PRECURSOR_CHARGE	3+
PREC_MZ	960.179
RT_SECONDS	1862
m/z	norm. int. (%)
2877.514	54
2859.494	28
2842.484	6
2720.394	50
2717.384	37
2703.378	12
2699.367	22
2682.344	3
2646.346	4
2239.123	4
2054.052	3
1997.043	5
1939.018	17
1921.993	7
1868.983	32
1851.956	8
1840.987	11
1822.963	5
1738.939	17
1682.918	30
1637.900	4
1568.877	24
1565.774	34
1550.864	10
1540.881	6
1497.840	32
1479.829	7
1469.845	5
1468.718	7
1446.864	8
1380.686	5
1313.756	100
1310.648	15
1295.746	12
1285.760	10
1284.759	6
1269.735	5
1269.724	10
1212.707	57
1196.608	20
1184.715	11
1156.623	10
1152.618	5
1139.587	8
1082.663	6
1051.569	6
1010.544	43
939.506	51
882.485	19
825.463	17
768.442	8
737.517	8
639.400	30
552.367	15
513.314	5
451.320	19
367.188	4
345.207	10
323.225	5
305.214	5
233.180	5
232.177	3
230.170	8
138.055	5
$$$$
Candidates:
* (tmtpro)-K(tmtpro)TSGTETPSANGEAGGGESTK(tmtpro)	confident, 99%
Monoisotopic mass: 2877.5137 Da
Share of listed intensity explained: 64%
Bond coverage: 16 of 20
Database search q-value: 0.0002
Protein: DnaJ (Hsp40) homolog, subfamily B, member 12 (Dnajb12, Q5FVC4)
Taxon: Rattus norvegicus
Order not fixed by the main ion series: T2-E6
Identified fragments: intact tag = 305.214 | y1 = 451.320 | y2 = 552.367 | y3 = 639.400 | b1 = 737.517 | y4 = 768.442 | y5 = 825.463 | y6 = 882.485 | y7 = 939.506 | y8 = 1010.544 | y9 = 1139.587 | a6 = 1184.715 | y10 = 1196.608 | b6 = 1212.707 | a7 = 1285.760 | b7-H2O = 1295.746 | y11 = 1310.648 | b7 = 1313.756 | y13 = 1468.718 | a9 = 1469.845 | b9-H2O = 1479.829 | b9 = 1497.840 | a10 = 1540.881 | b10-H2O = 1550.864 | y14 = 1565.774 | b10 = 1568.877 | b11 = 1682.918 | a13 = 1840.987 | b13-NH3 = 1851.956 | b13 = 1868.983 | b15 = 1997.043 | b16 = 2054.052

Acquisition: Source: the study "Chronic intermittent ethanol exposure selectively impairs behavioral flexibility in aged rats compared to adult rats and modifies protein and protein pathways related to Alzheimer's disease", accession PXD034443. The biological source of the sample is Rattus norvegicus. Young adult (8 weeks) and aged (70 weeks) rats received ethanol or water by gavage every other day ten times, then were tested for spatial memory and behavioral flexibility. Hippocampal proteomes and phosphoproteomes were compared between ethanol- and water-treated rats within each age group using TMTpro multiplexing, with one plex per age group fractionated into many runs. The sample: material: hippocampus; time: aged (70 weeks old at start); tmt mix: ethanol gavage and water gavage rats; fraction: 1. The proteins had been digested by trypsin. Run on Q Exactive HF.